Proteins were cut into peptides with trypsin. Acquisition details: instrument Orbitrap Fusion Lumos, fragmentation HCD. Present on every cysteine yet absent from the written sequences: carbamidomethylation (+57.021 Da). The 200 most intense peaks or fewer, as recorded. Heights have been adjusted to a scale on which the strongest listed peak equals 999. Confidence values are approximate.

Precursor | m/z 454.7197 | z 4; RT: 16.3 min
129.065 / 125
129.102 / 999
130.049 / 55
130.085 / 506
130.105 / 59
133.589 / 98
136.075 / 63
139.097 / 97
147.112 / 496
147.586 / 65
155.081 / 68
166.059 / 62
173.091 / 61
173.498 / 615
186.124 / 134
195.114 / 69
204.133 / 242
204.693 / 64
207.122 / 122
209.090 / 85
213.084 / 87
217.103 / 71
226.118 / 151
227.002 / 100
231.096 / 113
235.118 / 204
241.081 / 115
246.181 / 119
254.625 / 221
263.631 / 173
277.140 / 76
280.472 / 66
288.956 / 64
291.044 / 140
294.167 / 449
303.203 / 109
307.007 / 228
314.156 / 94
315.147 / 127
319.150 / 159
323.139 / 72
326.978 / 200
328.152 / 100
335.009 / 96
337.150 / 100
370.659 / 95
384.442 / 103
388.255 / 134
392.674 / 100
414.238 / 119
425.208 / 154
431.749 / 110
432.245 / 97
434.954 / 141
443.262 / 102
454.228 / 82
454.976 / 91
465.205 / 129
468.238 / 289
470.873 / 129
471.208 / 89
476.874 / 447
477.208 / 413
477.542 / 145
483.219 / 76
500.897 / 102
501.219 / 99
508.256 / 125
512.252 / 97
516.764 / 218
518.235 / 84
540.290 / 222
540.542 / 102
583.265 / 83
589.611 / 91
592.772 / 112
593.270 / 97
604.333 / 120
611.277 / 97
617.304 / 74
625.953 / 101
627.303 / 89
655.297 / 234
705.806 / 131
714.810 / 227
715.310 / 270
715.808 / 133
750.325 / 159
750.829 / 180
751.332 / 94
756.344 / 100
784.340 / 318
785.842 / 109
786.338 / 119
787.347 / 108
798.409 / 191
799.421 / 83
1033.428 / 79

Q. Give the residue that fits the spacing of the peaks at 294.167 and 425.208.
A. The separation is 131.041, consistent with methionine (M) at residue mass 131.040.

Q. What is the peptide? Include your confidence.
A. {"RHMTEEPHGHTDAAVK": "high"}

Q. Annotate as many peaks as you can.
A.
129.102 y1-H2O
130.085 y1-NH3
130.105 y1-H2O isotope
147.112 y1
147.586 b2++
246.181 y2
254.625 b4-H2O++
263.631 b4++
277.140 b2-NH3
294.167 b2
319.150 b5-H2O++
328.152 b5++
388.255 y4
392.674 b6++
425.208 b3
468.238 y9++
476.874 b12+++
477.208 b12+++ isotope
477.542 b12+++ 2nd isotope
501.219 b8-NH3++
508.256 y10-NH3++
516.764 y10++
604.333 y6
627.303 a5
655.297 b5
705.806 b12-H2O++
714.810 b12++
715.310 b12++ isotope
715.808 b12++ 2nd isotope
750.325 b13++
750.829 b13++ isotope
751.332 b13++ 2nd isotope
756.344 a6
784.340 b6
785.842 b14++
786.338 b14++ isotope
798.409 y8